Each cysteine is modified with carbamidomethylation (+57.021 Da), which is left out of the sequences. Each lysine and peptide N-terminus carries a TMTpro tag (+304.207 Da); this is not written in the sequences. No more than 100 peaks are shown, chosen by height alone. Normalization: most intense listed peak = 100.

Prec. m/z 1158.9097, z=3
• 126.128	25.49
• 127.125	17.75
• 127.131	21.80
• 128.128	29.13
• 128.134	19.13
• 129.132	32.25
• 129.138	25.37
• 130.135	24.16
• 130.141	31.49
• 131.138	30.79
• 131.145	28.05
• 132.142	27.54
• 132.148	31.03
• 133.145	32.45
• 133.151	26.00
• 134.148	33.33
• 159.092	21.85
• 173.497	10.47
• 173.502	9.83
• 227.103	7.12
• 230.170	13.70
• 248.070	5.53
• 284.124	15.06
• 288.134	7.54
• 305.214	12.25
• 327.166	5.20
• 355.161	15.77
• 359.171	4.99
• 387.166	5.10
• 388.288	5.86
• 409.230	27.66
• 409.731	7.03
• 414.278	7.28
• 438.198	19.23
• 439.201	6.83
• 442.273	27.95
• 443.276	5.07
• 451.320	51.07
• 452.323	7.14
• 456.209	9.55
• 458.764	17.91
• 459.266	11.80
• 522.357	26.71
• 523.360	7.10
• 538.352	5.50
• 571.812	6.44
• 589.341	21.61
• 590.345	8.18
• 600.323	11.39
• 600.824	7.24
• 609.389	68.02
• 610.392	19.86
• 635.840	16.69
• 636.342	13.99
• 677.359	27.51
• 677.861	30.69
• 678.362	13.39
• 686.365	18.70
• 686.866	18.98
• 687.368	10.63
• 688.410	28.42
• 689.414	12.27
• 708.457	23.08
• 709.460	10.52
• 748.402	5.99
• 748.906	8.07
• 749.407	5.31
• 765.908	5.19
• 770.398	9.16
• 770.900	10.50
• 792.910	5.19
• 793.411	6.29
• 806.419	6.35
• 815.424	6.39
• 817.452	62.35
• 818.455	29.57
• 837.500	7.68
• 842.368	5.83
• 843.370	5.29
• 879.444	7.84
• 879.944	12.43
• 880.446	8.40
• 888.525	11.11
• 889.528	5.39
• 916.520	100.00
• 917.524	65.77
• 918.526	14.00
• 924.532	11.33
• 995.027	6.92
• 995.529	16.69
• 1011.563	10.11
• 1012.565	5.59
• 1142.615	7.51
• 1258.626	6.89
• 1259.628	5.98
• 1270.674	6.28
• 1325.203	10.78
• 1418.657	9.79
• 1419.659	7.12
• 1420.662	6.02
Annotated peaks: 451.320 is y1 | 522.357 is y2 | 609.389 is y3 | 708.457 is y4 | 837.500 is y5 | 924.532 is y6 | 1011.563 is y7 | 1258.626 is y9 | 1418.657 is y10 | 442.273 is b1 | 589.341 is b2 | 688.410 is b3 | 817.452 is b4 | 409.230 is b4++ | 916.520 is b5 | 458.764 is b5++ | 1142.615 is b7 | 571.812 is b7++ | 600.323 is b8++ | 1270.674 is b9 | 635.840 is b9++ | 686.365 is b10++ | 879.444 is b13++ | 677.359 is b10-H2O++ | 770.398 is b11-H2O++ | 414.278 is a1 | 888.525 is a5 | 227.103 is internal-PE | 248.070 is internal-CS | 284.124 is internal-PEG | 288.134 is internal-TW | 355.161 is internal-PEGA | 359.171 is internal-ATW | 387.166 is internal-WAE | 456.209 is internal-PEGAT | 159.092 is imm. W | 305.214 is whole tag | 126.128 is tag reporter | 127.125 is tag reporter | 127.131 is tag reporter | 128.128 is tag reporter | 128.134 is tag reporter | 129.132 is tag reporter | 129.138 is tag reporter | 130.135 is tag reporter | 130.141 is tag reporter | 131.138 is tag reporter | 131.145 is tag reporter | 132.142 is tag reporter | 132.148 is tag reporter | 133.145 is tag reporter | 133.151 is tag reporter | 134.148 is tag reporter | 409.731 is b4++ 13C | 443.276 is b1 13C | 452.323 is y1 13C | 459.266 is b5++ 13C | 523.360 is y2 13C | 590.345 is b2 13C | 600.824 is b8++ 13C | 610.392 is y3 13C | 636.342 is b9++ 13C | 677.861 is b10-H2O++ 13C | 678.362 is b10-H2O++ 13C2 | 686.866 is b10++ 13C | 687.368 is b10++ 13C2 | 689.414 is b3 13C | 709.460 is y4 13C | 770.900 is b11-H2O++ 13C | 818.455 is b4 13C | 879.944 is b13++ 13C | 880.446 is b13++ 13C2 | 889.528 is a5 13C | 917.524 is b5 13C | 918.526 is b5 13C2 | 1012.565 is y7 13C | 1259.628 is y9 13C | 1419.659 is y10 13C | 1420.662 is y10 13C2
Call: HFVEVPEGATWAEVTVCSCSSEVSAK
Chance of being right: 99%
Error: -0.6 ppm; Cleavages seen: 19 of 25; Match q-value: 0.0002; From protein: Tripeptidyl-peptidase 2 (Tpp2, Q64560); Neutral mass: 3473.707 Da; Residues the ladder does not order: P6-E7, W11-E13, V14-V16, S18-C19

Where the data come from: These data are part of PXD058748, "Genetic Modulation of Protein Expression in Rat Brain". The biological source of the sample is Rattus norvegicus. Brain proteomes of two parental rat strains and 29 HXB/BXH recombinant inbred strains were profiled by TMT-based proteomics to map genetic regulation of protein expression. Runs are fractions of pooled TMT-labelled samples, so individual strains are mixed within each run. Recorded for this sample: material: whole brain. Proteins were digested with trypsin. Acquired on Orbitrap Fusion with HCD.